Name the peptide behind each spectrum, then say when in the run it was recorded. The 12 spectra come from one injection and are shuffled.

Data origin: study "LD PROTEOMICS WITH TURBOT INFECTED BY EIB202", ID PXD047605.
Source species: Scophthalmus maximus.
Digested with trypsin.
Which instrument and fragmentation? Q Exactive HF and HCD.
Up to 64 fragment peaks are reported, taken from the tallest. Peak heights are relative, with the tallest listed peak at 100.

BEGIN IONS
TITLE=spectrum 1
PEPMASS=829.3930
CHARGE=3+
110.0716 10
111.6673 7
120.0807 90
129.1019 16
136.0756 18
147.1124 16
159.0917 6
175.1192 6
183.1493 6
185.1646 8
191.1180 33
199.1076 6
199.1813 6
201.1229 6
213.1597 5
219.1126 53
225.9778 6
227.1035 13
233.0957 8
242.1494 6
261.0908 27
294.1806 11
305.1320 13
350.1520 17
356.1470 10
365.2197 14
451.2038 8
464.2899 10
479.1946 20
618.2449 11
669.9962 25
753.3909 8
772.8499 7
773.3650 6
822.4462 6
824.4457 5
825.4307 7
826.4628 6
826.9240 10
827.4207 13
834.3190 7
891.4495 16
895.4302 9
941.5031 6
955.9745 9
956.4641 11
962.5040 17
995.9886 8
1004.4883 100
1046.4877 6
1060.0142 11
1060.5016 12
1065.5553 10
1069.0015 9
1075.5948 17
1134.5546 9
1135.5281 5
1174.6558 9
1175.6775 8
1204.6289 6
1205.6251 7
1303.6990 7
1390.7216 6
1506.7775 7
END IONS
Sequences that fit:
* FAMEPEEFDSEVLHDFVVAFK (prob. 0.99)
Peaks accounted for: 110.0716 (imm(H)); 120.0807 (imm(F)); 129.1019 (y1-H2O); 147.1124 (y1); 185.1646 (internal-VL-CO); 191.1180 (a2); 199.1076 (internal-EP-CO); 213.1597 (internal-VL); 219.1126 (b2); 227.1035 (internal-EP); 233.0957 (internal-ME-CO); 261.0908 (internal-ME); 294.1806 (y2); 350.1520 (b3); 356.1470 (internal-EPE); 365.2197 (y3); 464.2899 (y4); 479.1946 (b4); 753.3909 (y13++); 826.9240 (y14++); 827.4207 (y14++ iso1); 834.3190 (b7); 891.4495 (y15++); 955.9745 (y16++); 962.5040 (y8); 995.9886 (y17-NH3++); 1004.4883 (y17++); 1060.0142 (y18-H2O++); 1060.5016 (y18-NH3++); 1069.0015 (y18++); 1075.5948 (y9); 1174.6558 (y10); 1303.6990 (y11); 1390.7216 (y12)
Eluted at 83.7 min

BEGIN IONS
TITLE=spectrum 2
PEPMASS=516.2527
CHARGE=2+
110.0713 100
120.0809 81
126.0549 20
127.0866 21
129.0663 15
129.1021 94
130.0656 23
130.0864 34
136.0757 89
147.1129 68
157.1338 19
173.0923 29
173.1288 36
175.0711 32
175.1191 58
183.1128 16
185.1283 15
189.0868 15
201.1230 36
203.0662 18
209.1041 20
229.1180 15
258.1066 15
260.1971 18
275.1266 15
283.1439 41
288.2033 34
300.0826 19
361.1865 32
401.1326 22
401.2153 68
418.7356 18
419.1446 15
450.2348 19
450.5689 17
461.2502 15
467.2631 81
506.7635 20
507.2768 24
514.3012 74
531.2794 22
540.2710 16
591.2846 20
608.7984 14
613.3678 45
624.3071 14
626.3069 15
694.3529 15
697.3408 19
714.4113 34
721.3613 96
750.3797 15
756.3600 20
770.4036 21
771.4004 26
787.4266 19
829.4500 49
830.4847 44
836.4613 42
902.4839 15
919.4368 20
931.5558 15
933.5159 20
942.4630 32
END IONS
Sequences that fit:
* DSDTVLPER (prob. 0.99)
Peaks accounted for: 175.0711 (a2); 175.1191 (y1); 203.0662 (b2); 300.0826 (b3-H2O); 401.1326 (b4-H2O); 401.2153 (y3); 419.1446 (b4); 450.2348 (y8-NH3++); 514.3012 (y4); 613.3678 (y5); 714.4113 (y6); 829.4500 (y7)
Eluted at 15.0 min

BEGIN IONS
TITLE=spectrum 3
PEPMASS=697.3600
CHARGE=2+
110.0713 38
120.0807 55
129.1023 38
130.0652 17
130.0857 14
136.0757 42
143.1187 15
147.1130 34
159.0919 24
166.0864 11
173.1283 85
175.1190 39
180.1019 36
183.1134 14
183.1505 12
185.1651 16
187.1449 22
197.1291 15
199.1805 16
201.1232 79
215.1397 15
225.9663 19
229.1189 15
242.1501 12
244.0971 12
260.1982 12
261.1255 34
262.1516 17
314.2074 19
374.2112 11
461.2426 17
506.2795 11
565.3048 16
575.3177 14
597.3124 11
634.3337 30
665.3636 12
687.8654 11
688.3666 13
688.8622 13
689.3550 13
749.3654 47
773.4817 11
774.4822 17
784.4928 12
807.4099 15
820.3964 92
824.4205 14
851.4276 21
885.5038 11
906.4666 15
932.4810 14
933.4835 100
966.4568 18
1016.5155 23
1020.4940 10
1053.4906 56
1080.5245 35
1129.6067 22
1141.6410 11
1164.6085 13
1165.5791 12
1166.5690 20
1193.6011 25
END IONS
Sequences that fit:
* TVLM[+15.9949]LADQMISR (prob. 0.99)
Peaks accounted for: 173.1283 (a2); 175.1190 (y1); 183.1134 (b2-H2O); 201.1232 (b2); 261.1255 (internal-LM[+15.9949]); 262.1516 (y2); 314.2074 (b3); 374.2112 (internal-LM[+15.9949]L); 461.2426 (b4); 506.2795 (y4); 634.3337 (y5); 665.3636 (p-CH4SO++); 749.3654 (y6); 820.3964 (y7); 933.4835 (y8); 1016.5155 (y9-CH4SO); 1080.5245 (y9); 1129.6067 (y10-CH4SO); 1193.6011 (y10)
Eluted at 54.9 min

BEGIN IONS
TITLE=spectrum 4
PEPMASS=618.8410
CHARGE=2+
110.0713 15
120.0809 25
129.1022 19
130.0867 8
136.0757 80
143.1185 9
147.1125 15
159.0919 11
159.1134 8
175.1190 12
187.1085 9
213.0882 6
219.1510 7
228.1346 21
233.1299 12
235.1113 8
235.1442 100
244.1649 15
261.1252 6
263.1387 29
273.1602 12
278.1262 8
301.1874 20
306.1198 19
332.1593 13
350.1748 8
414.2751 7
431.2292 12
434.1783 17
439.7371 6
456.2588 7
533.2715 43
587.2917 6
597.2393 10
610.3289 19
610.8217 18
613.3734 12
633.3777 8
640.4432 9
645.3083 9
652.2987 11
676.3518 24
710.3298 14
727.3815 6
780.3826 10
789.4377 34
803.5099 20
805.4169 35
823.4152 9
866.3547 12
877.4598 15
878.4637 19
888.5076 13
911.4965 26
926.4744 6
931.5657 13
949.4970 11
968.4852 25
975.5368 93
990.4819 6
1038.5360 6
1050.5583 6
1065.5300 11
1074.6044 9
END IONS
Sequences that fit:
* [-17.0265]-QGHQYLIIGPK (prob. 0.99)
Peaks accounted for: 110.0713 (imm(H)); 129.1022 (y1-H2O); 130.0867 (y1-NH3); 136.0757 (imm(Y)); 147.1125 (y1); 244.1649 (y2); 278.1262 (a3); 301.1874 (y3); 306.1198 (b3); 414.2751 (y4); 434.1783 (b4); 597.2393 (b5); 610.3289 (p-NH3++); 640.4432 (y6); 710.3298 (b6); 803.5099 (y7); 823.4152 (b7); 931.5657 (y8)
Further peaks fit a co-eluting peptide: YVSVITDEIAK [z=2] - 263.1387 (b2); 350.1748 (b3); 676.3518 (y6); 789.4377 (y7); 888.5076 (y8); 975.5368 (y9); 1074.6044 (y10)
Eluted at 35.8 min

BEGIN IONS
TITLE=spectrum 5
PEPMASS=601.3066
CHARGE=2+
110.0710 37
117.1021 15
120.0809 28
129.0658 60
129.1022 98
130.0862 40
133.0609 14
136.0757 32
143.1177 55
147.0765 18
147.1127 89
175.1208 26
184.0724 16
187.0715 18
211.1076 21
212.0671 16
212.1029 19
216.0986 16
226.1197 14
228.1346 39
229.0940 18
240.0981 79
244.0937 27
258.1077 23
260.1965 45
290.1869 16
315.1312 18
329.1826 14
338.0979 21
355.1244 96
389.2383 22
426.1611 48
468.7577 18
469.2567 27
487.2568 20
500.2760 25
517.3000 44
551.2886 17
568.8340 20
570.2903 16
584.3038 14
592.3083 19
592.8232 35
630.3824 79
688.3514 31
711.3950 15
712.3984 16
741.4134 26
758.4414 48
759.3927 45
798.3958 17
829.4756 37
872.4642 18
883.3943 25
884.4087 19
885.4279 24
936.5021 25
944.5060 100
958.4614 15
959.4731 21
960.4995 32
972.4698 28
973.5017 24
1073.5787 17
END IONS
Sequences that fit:
* EQDAQIQELK (prob. 0.99)
Peaks accounted for: 129.1022 (y1-H2O); 130.0862 (y1-NH3); 147.1127 (y1); 187.0715 (internal-DA); 216.0986 (internal-QD-CO); 240.0981 (b2-H2O); 244.0937 (internal-QD); 258.1077 (b2); 260.1965 (y2); 315.1312 (internal-QDA); 355.1244 (b3-H2O); 389.2383 (y3); 426.1611 (b4-H2O); 500.2760 (y4-NH3); 517.3000 (y4); 592.3083 (p-H2O++); 630.3824 (y5); 741.4134 (y6-NH3); 758.4414 (y6); 829.4756 (y7); 944.5060 (y8)
Eluted at 13.1 min

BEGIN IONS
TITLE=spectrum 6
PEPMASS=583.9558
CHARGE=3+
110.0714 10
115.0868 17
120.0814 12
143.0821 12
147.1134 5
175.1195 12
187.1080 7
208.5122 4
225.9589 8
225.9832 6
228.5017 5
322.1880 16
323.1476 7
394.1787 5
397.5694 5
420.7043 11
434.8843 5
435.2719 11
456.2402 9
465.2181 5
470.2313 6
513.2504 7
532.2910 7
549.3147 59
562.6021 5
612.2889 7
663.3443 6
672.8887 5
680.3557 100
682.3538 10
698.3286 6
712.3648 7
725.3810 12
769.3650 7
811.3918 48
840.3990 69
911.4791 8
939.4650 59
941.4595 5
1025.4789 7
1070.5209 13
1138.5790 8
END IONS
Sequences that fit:
* AAGQHFLDVMMNLFR (prob. 0.99)
Peaks accounted for: 110.0714 (imm(H)); 115.0868 (a2); 120.0814 (imm(F)); 143.0821 (b2); 175.1195 (y1); 322.1880 (y2); 323.1476 (internal-GQH); 420.7043 (b8++); 435.2719 (y3); 465.2181 (b5); 470.2313 (b9++); 513.2504 (y8++); 532.2910 (y4-NH3); 549.3147 (y4); 612.2889 (b6); 680.3557 (y5); 725.3810 (b7); 811.3918 (y6); 840.3990 (b8); 911.4791 (a9); 939.4650 (b9); 1025.4789 (y8); 1070.5209 (b10); 1138.5790 (y9)
Eluted at 79.5 min

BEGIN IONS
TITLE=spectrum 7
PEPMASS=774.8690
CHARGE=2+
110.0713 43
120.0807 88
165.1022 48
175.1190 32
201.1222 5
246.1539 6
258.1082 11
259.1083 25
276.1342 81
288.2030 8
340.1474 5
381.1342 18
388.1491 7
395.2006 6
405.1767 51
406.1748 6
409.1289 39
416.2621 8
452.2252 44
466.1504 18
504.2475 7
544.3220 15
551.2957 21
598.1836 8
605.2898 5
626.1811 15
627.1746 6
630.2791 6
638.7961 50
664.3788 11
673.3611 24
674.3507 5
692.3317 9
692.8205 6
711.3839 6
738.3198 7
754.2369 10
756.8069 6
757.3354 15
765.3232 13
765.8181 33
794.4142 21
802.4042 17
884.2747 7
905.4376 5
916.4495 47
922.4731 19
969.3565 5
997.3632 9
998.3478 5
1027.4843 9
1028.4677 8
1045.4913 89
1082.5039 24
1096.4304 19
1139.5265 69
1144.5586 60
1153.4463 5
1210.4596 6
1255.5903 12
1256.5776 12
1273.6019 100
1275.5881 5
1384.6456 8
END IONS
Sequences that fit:
* FQEVENEEQQLR (prob. 0.99)
Peaks accounted for: 120.0807 (imm(F)); 175.1190 (y1); 258.1082 (internal-QE); 259.1083 (b2-NH3); 276.1342 (b2); 288.2030 (y2); 388.1491 (b3-NH3); 405.1767 (b3); 416.2621 (y3); 504.2475 (b4); 544.3220 (y4); 673.3611 (y5); 692.3317 (y11-H2O++); 692.8205 (y11-NH3++); 802.4042 (y6); 916.4495 (y7); 1027.4843 (y8-H2O); 1028.4677 (y8-NH3); 1045.4913 (y8); 1144.5586 (y9); 1255.5903 (y10-H2O); 1256.5776 (y10-NH3); 1273.6019 (y10); 1384.6456 (y11-NH3)
Eluted at 17.1 min

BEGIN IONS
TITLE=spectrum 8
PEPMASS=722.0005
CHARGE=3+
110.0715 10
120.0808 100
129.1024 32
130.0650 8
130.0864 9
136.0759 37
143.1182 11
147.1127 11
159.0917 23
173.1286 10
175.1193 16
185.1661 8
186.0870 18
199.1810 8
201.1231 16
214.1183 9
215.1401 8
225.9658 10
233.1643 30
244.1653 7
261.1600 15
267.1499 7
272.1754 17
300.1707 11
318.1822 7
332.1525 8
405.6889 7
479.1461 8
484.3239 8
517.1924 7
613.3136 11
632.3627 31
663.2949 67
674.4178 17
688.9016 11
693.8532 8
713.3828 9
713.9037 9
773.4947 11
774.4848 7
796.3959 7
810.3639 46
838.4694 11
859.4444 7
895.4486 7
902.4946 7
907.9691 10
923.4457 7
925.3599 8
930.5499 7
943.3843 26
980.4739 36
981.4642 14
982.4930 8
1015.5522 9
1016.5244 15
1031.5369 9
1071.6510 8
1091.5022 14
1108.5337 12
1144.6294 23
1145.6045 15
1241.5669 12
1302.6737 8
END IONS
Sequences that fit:
* LFGFTDM[+15.9949]DIQGIFPC[+57.0215]MQK (prob. 0.99)
Peaks accounted for: 120.0808 (imm(F)); 129.1024 (y1-H2O); 130.0864 (y1-NH3); 147.1127 (y1); 186.0870 (internal-QG); 233.1643 (a2); 261.1600 (b2); 300.1707 (b3-H2O); 318.1822 (b3); 332.1525 (y5++); 405.6889 (y6++); 479.1461 (internal-TDM[+15.9949]D); 517.1924 (internal-PC[+57.0215]MQ); 663.2949 (y5); 810.3639 (y6); 923.4457 (y7); 943.3843 (b8); 980.4739 (y8); 1091.5022 (y9-NH3); 1108.5337 (y9); 1241.5669 (b11)
Eluted at 78.3 min

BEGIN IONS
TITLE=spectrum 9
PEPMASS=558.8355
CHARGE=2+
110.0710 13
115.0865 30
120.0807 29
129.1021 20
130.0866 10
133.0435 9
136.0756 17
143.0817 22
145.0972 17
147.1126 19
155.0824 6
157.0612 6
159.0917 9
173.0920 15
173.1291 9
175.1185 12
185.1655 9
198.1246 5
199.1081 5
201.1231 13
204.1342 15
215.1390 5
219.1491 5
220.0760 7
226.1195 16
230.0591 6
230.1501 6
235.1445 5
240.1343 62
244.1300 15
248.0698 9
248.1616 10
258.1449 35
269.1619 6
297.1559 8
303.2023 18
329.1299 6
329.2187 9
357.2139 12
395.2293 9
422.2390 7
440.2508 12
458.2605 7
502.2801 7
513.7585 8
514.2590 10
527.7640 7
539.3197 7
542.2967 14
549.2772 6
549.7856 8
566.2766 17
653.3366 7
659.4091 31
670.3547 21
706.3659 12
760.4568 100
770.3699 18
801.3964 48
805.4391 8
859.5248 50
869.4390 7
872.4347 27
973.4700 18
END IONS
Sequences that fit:
* GSIVTVGSIVGK (prob. 0.99)
Peaks accounted for: 129.1021 (y1-H2O); 130.0866 (y1-NH3); 147.1126 (y1); 204.1342 (y2); 230.1501 (a3); 240.1343 (b3-H2O); 258.1449 (b3); 303.2023 (y3); 329.2187 (a4); 357.2139 (b4); 440.2508 (b5-H2O); 458.2605 (b5); 539.3197 (b6-H2O); 659.4091 (y7); 760.4568 (y8); 859.5248 (y9)
Further peaks fit a co-eluting peptide: AATAMQFFTK [z=2] - 143.0817 (b2); 244.1300 (b3); 248.1616 (y2); 395.2293 (y3); 542.2967 (y4); 670.3547 (y5); 801.3964 (y6); 872.4347 (y7)
Eluted at 38.1 min

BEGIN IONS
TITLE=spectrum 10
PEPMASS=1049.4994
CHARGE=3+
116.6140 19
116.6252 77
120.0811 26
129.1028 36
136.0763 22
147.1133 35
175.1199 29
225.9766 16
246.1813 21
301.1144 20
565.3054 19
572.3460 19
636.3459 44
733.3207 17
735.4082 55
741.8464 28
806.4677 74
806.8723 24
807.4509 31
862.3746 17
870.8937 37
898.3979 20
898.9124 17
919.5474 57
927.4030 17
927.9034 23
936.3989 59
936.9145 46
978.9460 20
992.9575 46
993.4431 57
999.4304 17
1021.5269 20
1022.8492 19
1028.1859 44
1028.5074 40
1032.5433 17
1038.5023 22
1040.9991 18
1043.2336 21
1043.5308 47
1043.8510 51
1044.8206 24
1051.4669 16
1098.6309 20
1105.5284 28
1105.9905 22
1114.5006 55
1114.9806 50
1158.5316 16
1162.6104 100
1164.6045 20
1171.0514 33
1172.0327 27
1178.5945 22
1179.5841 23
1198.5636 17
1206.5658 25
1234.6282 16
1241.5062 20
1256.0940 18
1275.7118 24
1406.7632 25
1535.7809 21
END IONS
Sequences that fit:
* GQDMETEAHQNKLEEMINELAVAM[+15.9949]TAVK (prob. 0.99)
Peaks accounted for: 129.1028 (y1-H2O); 147.1133 (y1); 246.1813 (y2); 301.1144 (b3); 565.3054 (y5); 572.3460 (y6-CH4SO); 636.3459 (y6); 733.3207 (b13-NH3++); 735.4082 (y7); 741.8464 (b13++); 806.4677 (y8); 862.3746 (b15-NH3++); 870.8937 (b15++); 919.5474 (y9); 927.4030 (b16-H2O++); 927.9034 (b16-NH3++); 936.3989 (b16++); 992.9575 (b17++); 1043.8510 (p-NH3+++); 1098.6309 (y11-CH4SO); 1105.9905 (b19-NH3++); 1114.5006 (b19++); 1162.6104 (y11); 1171.0514 (b20++); 1178.5945 (y21++); 1206.5658 (b21++); 1234.6282 (y22-NH3++); 1241.5062 (b11); 1256.0940 (b22++); 1275.7118 (y12); 1406.7632 (y13); 1535.7809 (y14)
Eluted at 66.9 min

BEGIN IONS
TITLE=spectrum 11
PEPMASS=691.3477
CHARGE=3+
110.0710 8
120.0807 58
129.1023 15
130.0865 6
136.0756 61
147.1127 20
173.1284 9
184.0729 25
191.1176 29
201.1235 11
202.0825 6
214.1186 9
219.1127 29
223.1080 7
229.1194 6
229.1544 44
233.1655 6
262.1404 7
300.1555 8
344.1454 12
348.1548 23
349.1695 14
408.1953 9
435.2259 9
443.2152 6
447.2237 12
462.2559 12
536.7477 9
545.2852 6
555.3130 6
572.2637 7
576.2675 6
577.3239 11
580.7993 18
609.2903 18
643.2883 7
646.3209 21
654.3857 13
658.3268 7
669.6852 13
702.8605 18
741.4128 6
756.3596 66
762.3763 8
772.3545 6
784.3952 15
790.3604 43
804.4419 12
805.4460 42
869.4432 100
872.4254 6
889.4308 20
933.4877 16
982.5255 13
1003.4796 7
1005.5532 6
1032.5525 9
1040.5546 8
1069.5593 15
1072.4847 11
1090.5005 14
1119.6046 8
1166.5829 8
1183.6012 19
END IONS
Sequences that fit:
* FAEVEDVVNSIIFM[+15.9949]LSDK (prob. 0.99)
Peaks accounted for: 120.0807 (imm(F)); 129.1023 (y1-H2O); 130.0865 (y1-NH3); 147.1127 (y1); 173.1284 (internal-SI-CO); 184.0729 (internal-NS-H2O); 191.1176 (a2); 201.1235 (internal-SI); 202.0825 (internal-NS); 214.1186 (internal-VN); 219.1127 (b2); 229.1194 (internal-EV); 262.1404 (y2); 300.1555 (internal-AEV); 344.1454 (internal-VED); 348.1548 (b3); 349.1695 (y3); 408.1953 (internal-IFM[+15.9949]); 435.2259 (y7++); 443.2152 (internal-VEDV); 447.2237 (b4); 462.2559 (y4); 576.2675 (b5); 609.2903 (y5); 756.3596 (y6); 772.3545 (b7-H2O); 790.3604 (b7); 805.4460 (y7-CH4SO); 869.4432 (y7); 889.4308 (b8); 982.5255 (y8); 1003.4796 (b9); 1069.5593 (y9); 1072.4847 (b10-H2O); 1090.5005 (b10); 1119.6046 (y10-CH4SO); 1166.5829 (y10-NH3); 1183.6012 (y10)
Eluted at 86.4 min

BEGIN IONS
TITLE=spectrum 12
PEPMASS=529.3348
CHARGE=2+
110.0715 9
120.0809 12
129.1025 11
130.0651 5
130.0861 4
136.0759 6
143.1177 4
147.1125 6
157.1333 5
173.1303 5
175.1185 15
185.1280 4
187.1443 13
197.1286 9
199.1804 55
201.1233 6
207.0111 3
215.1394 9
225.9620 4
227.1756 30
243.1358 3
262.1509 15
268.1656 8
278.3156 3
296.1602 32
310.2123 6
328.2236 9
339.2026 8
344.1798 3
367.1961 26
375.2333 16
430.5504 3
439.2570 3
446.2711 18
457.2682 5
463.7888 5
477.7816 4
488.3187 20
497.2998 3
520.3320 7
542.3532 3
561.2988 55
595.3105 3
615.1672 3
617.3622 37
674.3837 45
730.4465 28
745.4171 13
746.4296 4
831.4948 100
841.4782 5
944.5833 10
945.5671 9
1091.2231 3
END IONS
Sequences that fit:
* LLTLELLSR (prob. 0.99)
Peaks accounted for: 173.1303 (internal-LS-CO); 175.1185 (y1); 187.1443 (internal-LT-CO); 197.1286 (internal-LT-H2O); 199.1804 (a2); 201.1233 (internal-LS); 215.1394 (internal-LT); 227.1756 (b2); 243.1358 (internal-LE); 262.1509 (y2); 310.2123 (b3-H2O); 328.2236 (b3); 344.1798 (internal-TLE); 375.2333 (y3); 457.2682 (internal-LTLE); 463.7888 (y8-H2O++); 488.3187 (y4); 520.3320 (p-H2O++); 617.3622 (y5); 730.4465 (y6); 831.4948 (y7); 944.5833 (y8)
Eluted at 62.2 min